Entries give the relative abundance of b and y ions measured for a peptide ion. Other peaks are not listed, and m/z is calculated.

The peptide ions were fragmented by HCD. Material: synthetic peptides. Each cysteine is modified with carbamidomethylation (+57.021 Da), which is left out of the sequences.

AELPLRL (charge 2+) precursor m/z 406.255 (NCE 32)
498.340 / 100 "y4"
201.087 / 43 "b2"
611.424 / 37 "y5"
249.674 / 17 "y4++"
401.287 / 6 "y3"
740.466 / 4 "y6"
288.203 / 3 "y2"
306.216 / 2 "y5++"

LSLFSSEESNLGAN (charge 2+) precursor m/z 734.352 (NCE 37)
133.061 / 100 "y1"
201.123 / 16 "b2"
204.098 / 16 "y2"
261.119 / 11 "y3"
314.207 / 6 "b3"
374.203 / 4 "y4"
461.276 / 4 "b4"
1094.500 / 4 "b10"
548.308 / 3 "b5"
893.425 / 3 "b8"
635.340 / 2 "b6"
764.383 / 2 "b7"

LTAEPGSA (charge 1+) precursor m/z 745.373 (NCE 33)
331.161 / 100 "y4"
234.108 / 6 "y3"
177.087 / 5 "y2"
215.139 / 5 "b2"
415.219 / 5 "b4"
286.176 / 3 "b3"
460.204 / 2 "y5"

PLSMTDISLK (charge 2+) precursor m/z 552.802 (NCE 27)
894.460 / 100 "y8"
211.144 / 30 "b2"
1007.544 / 22 "y9"
147.113 / 11 "y1"
676.388 / 11 "y6"
807.428 / 11 "y7"
298.176 / 8 "b3"
347.229 / 5 "y3"
460.313 / 5 "y4"
645.291 / 5 "b6"
260.197 / 2 "y2"
504.276 / 2 "y9++"
575.340 / 1 "y5"
758.375 / 1 "b7"

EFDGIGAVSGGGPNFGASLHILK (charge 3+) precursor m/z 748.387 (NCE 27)
841.455 / 100 "y18++"
727.891 / 50 "y15++"
777.425 / 31 "y16++"
838.515 / 24 "y8"
684.375 / 18 "y14++"
812.944 / 13 "y17++"
984.021 / 13 "y21++"
449.167 / 11 "b4"
260.197 / 10 "y2"
598.843 / 10 "y11++"
926.507 / 9 "y20++"
510.340 / 8 "y4"
562.251 / 8 "b5"
277.118 / 7 "b2"
655.864 / 7 "y13++"
710.456 / 7 "y6"
147.113 / 6 "y1"
373.281 / 6 "y3"
627.354 / 6 "y12++"
897.997 / 6 "y19++"
985.583 / 6 "y9"
1196.679 / 6 "y11"
1454.775 / 5 "y15"
690.309 / 4 "b7"
781.493 / 4 "y7"
1367.743 / 4 "y14"
392.145 / 3 "b3"
623.424 / 3 "y5"
789.378 / 3 "b8"
1253.700 / 3 "y12"
1310.722 / 3 "y13"
419.761 / 2 "y8++"
493.295 / 2 "y9++"
619.272 / 2 "b6"
1099.626 / 2 "y10"

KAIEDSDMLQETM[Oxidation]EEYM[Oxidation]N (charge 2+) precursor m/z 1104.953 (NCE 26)
280.096 / 100 "y2"
443.159 / 79 "y3"
1003.477 / 76 "b9"
890.392 / 47 "b8"
1131.535 / 41 "b10"
1260.578 / 33 "b11"
759.352 / 26 "b7"
883.877 / 24 "b15++"
949.328 / 23 "y7"
557.293 / 18 "b5"
965.408 / 18 "b16++"
1206.429 / 18 "y9"
848.280 / 16 "y6"
572.202 / 13 "y4"
313.223 / 12 "b3"
819.355 / 12 "b14++"
442.266 / 9 "b4"
200.139 / 8 "b2"
133.061 / 5 "y1"

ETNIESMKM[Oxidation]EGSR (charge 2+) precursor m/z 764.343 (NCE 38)
319.172 / 100 "y3"
345.140 / 94 "b3"
1070.460 / 76 "y9"
941.418 / 71 "y8"
231.098 / 56 "b2"
448.215 / 47 "y4"
175.119 / 44 "y1"
595.250 / 44 "y5"
723.345 / 44 "y6"
854.386 / 29 "y7"
471.213 / 21 "y8++"
535.734 / 12 "y9++"
458.225 / 9 "b4"
592.276 / 9 "y10++"
1183.545 / 9 "y10"
1297.588 / 9 "y11"
649.297 / 6 "y11++"